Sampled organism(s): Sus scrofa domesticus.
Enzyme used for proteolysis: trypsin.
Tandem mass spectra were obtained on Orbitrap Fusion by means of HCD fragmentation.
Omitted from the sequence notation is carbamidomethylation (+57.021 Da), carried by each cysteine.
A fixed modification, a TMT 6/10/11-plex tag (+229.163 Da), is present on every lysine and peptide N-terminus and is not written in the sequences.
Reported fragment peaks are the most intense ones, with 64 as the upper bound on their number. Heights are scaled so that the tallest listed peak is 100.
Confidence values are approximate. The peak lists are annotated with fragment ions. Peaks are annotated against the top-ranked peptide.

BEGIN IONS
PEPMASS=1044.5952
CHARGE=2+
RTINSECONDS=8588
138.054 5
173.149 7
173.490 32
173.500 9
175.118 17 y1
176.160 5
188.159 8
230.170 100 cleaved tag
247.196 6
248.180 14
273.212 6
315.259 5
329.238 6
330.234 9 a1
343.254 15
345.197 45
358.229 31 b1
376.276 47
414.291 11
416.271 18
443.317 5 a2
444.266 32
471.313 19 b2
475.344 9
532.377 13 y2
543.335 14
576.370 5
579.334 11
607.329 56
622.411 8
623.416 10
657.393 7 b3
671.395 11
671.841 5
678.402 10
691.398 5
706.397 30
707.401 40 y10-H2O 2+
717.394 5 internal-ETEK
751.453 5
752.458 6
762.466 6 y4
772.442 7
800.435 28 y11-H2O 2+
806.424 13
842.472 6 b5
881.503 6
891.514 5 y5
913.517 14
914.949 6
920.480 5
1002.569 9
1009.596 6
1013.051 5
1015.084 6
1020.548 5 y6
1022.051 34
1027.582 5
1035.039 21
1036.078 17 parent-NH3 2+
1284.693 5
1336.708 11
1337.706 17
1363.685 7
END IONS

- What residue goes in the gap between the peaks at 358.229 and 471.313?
  The two peaks differ by 113.084; this matches leucine or isoleucine (L/I), residue mass 113.084.

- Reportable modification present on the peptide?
  No, there is none to report.

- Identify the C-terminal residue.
  Arginine (R).

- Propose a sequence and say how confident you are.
  QLWGQLIEETEKR - 99%

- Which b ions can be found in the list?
  b1, b2, b3 and b5.

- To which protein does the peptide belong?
  Spectrin beta chain (A0A480YNX2), residues 1581 to 1593; the same sequence is also encoded elsewhere (other genes: 9).